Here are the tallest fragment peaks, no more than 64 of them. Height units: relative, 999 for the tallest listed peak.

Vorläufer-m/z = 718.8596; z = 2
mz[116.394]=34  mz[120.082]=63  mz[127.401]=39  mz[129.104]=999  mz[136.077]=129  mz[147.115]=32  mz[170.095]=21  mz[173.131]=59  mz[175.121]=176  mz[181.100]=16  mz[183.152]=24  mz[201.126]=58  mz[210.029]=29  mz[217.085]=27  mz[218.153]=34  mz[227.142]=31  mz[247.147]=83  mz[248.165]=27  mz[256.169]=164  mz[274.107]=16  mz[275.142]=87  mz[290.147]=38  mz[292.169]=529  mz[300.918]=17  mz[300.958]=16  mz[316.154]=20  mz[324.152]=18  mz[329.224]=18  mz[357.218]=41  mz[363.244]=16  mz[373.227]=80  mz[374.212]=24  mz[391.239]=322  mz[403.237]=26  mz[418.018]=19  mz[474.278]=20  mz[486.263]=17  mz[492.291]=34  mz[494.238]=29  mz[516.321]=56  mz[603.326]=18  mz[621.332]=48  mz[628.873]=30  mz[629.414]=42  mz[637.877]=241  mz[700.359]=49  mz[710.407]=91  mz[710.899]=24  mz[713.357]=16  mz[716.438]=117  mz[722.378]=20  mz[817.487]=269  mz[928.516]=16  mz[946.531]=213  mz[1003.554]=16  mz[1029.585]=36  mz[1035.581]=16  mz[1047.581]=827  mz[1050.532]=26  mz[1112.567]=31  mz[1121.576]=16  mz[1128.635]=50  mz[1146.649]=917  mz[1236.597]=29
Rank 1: VTDANTDIISEMK - high
PTMs: none; Elemental formula: C59H101N15O24S; Theoretical neutral mass: 1435.6865 Da; Error: +12.6 ppm
Peak annotations: 129.10: y1-H2O | 147.12: y1 | 173.13: a2 | 201.13: b2 | 316.15: b3 | 494.24: y4 | 1050.53: y9 | 1121.58: y10 | 1236.60: y11

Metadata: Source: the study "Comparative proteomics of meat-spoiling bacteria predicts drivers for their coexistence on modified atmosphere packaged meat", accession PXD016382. The digest was prepared with trypsin. The instrument in this experiment was Q Exactive HF-X; ions were fragmented by HCD.